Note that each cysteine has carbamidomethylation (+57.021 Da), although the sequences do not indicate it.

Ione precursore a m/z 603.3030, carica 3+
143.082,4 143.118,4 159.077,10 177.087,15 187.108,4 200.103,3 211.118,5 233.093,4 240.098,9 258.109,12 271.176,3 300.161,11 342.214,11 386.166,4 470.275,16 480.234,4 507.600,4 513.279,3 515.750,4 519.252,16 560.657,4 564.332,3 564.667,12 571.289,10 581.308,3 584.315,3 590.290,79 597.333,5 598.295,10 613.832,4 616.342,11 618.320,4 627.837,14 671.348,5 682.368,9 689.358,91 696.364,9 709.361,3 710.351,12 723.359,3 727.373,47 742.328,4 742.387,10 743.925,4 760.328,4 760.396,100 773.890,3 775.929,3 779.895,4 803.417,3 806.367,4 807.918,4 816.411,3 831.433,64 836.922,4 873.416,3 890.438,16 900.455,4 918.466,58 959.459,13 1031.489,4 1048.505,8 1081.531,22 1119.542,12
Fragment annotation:
143.082: internal AA
159.077: y2-H2O
177.087: y2
200.103: internal AQ
240.098: internal QE-H2O
258.109: internal QE
271.176: b3
300.161: b6++
342.214: b4
386.166: internal QEQ
470.275: b5
480.234: b9-H2O++
515.750: b10-H2O++
519.252: y5
581.308: b6-H2O
590.290: y6
671.348: y7-H2O
689.358: y7
709.361: b7-H2O
710.351: b7-NH3
727.373: b7
742.387: y8-H2O
760.396: y8
816.411: b16++
831.433: y9
873.416: b8-NH3
890.438: b8
900.455: y10-H2O
918.466: y10
959.459: b9-H2O
1031.489: b10-NH3
1048.505: b10
1081.531: y11
1119.542: b11
Putative IDs:
1) KAAAQEQYSAAVARGESA	high, 99%
Bond coverage: 12 of 17
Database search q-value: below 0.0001
Protein match: Inter-alpha-trypsin inhibitor heavy chain H4 (ITIH4, Q3T052)
Protein positions: 99-116
Protein's organism: Bos taurus
Measured neutral mass: 1806.887 Da
Stretches of unproven order: K1-A3, R14-E16, S17-A18

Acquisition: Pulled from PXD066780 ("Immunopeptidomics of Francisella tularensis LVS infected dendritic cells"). MHC-II (I-Ab) complexes were immunoprecipitated with Y-3P antibody, acid-eluted and cleaned by SCX and C18 solid-phase extraction. Bacterial pellets were lysed in SDC and digested with Lys-C/trypsin. Nano-LC C18 reversed phase with positive-mode HCD DDA on a Q Exactive. Peptides analyzed as is, no protease digest. Recorded on Q Exactive.